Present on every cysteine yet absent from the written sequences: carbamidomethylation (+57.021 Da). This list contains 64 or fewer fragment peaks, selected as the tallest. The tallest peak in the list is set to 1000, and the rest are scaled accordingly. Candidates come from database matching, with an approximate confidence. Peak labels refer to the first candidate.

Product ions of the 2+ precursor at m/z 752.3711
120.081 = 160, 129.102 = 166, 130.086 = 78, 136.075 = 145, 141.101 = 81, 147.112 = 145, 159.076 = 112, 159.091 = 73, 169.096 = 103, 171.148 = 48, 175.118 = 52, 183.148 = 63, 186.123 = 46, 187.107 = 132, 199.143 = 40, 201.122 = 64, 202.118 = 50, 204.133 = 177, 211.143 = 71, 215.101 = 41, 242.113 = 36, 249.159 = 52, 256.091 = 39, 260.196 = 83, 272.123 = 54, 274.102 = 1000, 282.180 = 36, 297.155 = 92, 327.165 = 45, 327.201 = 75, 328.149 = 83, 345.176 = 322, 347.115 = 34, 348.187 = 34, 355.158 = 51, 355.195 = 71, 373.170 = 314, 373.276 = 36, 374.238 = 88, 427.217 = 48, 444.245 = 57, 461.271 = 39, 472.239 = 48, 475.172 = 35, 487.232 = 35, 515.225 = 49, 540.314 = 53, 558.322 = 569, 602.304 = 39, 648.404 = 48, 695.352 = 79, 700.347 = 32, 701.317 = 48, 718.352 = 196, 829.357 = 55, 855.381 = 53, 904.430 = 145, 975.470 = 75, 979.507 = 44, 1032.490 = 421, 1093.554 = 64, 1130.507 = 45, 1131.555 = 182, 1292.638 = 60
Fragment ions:
- b(3), 274.102
- y(6), 558.322
- y(10), 1032.490
- a(4), 345.176
- b(4), 373.170
- y(7), 718.352
- y(11), 1131.555
- y(2), 204.133
- y(1)-18, 129.102
- y(8), 904.430
- y(1), 147.112
- y(2)-17, 187.107
- b(2), 159.076
- y(4), 374.238
- y(1)-17, 130.086
- VVGA internal, 327.201
- y(9), 975.470
- immonium W, 159.091
- PSGI internal, 355.195
- y(5)-17, 444.245
- GDV internal, 272.123
- y(6)-18, 540.314
- b(4)-18, 355.158
- b(5), 472.239
- VV-28 internal, 171.148
- y(2)-18, 186.123
- DV internal, 215.101
- VV internal, 199.143
- y(5), 461.271
- b(3)-18, 256.091
- PSG internal, 242.113
- GAWC internal, 475.172
- WC internal, 347.115
- y(7)-18, 700.347
Candidate sequences:
1. TGDVVGAWCPSGIGK | good
Mods: only the fixed ones
Formula: C65H102N18O21S
Source protein: Rieske domain-containing protein (PTTT1_LOCUS2448, A0A8J9X0V7)
Position in protein: 74-88
Neutral mass: 1502.728 Da
Residues the ladder does not order: T1-G2, G12-I13
Probable co-eluting peptide: IPAQNSEDFQLLK, charge 2, m/z 751.90; its peaks: b(2) 211.143, y(2) 260.196, b(3) 282.180, y(3) 373.276, y(5) 648.404, b(8) 855.381, y(8) 979.507, y(9) 1093.554, b(10) 1130.507, y(11) 1292.638

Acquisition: The sample under study is from Phaeodactylum tricornutum. Conditions of this sample: material: cells. The proteins had been digested by trypsin. Instrument for these spectra: Q Exactive Plus.